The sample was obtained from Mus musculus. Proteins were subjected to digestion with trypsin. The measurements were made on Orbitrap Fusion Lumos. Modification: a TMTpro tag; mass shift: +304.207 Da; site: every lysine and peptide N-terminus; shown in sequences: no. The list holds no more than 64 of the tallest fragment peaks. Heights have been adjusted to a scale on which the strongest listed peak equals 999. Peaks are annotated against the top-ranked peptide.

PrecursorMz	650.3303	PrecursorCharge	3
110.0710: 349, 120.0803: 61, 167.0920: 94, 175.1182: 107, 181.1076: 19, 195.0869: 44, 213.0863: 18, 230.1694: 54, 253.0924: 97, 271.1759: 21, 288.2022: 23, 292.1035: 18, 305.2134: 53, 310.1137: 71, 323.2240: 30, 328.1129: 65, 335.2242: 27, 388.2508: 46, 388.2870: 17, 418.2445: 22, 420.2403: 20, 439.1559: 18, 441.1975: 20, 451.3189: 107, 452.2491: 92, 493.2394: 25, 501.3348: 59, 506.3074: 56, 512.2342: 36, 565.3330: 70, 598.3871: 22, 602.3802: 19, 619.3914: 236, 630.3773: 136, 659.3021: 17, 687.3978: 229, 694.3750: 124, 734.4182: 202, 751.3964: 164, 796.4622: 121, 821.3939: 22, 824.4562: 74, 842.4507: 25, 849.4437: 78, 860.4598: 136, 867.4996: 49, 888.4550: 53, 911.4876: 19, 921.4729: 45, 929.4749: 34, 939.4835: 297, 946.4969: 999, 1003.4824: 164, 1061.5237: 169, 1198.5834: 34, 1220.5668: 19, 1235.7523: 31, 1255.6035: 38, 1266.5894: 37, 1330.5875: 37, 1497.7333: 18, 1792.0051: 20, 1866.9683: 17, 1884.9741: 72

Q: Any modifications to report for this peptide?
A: Yes. To be listed: oxidation on M1.

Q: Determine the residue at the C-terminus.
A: Arginine, written R.

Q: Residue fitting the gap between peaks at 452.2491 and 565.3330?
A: Spacing 113.0839 -> leucine or isoleucine (L/I), residue mass 113.0841.

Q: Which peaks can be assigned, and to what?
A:
175.1182 y1 +R
288.2022 y2 +L
506.3074 y4 +AF
619.3914 y5 +L
734.4182 y6 +D
849.4437 y7 +D
946.4969 y8 +P
1061.5237 y9 +D
1198.5834 y10 +H
1255.6035 y11 +G
1497.7333 y13 +LE
452.2491 b1 +M(ox)
565.3330 b2 +L
694.3750 b3 +E
751.3964 b4 +G
888.4550 b5 +H
1003.4824 b6 +D
1330.5875 b9 +PDD
271.1759 y2-17
418.2445 y3-17
929.4749 y8-17
501.3348 b2-64
630.3773 b3-64
687.3978 b4-64
824.4562 b5-64
939.4835 b6-64
493.2394 b6-18^2
1266.5894 b9-64
860.4598 a5
167.0920 internal GH-28
195.0869 internal GH
213.0863 internal DP
253.0924 internal HD
310.1137 internal GHD
328.1129 internal DPD
439.1559 internal EGHD
441.1975 internal PDDL
512.2342 internal PDDLA
659.3021 internal PDDLAF
110.0710 immonium H
120.0803 immonium F
305.2134 intact tag

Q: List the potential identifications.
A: M(ox)LEGHDPDDLAFLR
Certainty: secure, 99%